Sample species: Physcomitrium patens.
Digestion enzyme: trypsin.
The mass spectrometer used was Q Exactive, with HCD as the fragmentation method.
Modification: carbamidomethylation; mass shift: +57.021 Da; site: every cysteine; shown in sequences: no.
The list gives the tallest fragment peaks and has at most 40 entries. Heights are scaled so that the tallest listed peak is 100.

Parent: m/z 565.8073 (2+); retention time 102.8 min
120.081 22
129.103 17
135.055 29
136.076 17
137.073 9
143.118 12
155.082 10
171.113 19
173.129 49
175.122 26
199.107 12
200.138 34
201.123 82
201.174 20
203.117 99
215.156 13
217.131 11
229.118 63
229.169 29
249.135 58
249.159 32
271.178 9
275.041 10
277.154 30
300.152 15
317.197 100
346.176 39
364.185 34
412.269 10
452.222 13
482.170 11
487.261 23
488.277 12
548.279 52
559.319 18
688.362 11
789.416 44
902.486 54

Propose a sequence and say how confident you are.
VEITEAALER
P(correct): 99%

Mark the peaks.
y1 175.122, a2 201.123, b2 229.118, y4 488.277, y5 559.319, y6 688.362, y7 789.416, y8 902.486